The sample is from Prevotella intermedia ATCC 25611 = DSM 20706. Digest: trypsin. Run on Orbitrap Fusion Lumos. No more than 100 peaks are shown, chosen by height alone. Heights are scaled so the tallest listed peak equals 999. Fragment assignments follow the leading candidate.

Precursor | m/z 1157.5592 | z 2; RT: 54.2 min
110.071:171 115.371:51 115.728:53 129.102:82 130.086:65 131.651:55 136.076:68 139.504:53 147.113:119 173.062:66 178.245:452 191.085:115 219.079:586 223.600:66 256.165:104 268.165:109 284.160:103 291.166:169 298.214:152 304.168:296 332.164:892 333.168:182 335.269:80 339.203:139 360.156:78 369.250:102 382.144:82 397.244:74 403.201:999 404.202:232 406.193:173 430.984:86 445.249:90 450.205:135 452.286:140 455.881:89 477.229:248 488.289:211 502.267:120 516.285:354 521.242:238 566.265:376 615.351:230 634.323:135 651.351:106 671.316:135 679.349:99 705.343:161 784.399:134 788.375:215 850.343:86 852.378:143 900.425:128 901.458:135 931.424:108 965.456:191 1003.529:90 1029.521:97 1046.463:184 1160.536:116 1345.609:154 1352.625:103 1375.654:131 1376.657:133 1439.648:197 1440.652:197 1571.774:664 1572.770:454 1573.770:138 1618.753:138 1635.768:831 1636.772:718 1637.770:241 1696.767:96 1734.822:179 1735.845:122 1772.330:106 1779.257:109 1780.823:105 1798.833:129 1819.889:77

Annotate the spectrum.
y1-18 = 129.10 | y1-17 = 130.09 | Y immonium = 136.08 | y1 = 147.11 | a2 = 191.09 | b2 = 219.08 | int(ALA) = 256.17 | b3-64 = 268.17 | int(PVS) = 284.16 | y3 = 291.17 | int(LAL) = 298.21 | a3 = 304.17 | b3 = 332.16 | b3 iso1 = 333.17 | b4-64 = 339.20 | int(ALAL) = 369.25 | b4 = 403.20 | b4 iso1 = 404.20 | y4 = 406.19 | b5-64 = 452.29 | y5 = 477.23 | a5 = 488.29 | b5 = 516.29 | b6-64 = 615.35 | a6 = 651.35 | int(PVSMQQ) = 671.32 | b6 = 679.35 | y7 = 705.34 | y8-64 = 788.38 | y8 = 852.38 | y9-64 = 901.46 | y9 = 965.46 | y10-64 = 1029.52 | y12 = 1352.63 | y13-64 = 1375.65 | y13-64 iso1 = 1376.66 | y13 = 1439.65 | y13 iso1 = 1440.65 | y15-64 = 1571.77 | y15-64 iso1 = 1572.77 | y15-64 iso2 = 1573.77 | y15-17 = 1618.75 | y15 = 1635.77 | y15 iso1 = 1636.77 | y15 iso2 = 1637.77 | y16-18 = 1780.82 | y16 = 1798.83 | b16-18 = 1819.89

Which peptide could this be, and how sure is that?
M(+15.99)ALALYPVSMQQIM(+15.99)DIADSGK (0.99)

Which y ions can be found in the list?
y1, y3, y4, y5, y7, y8, y9, y12, y13, y15 and y16.

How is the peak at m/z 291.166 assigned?
At m/z 291.166: y3, corresponding to the last 3 residues (SGK), charge 1+.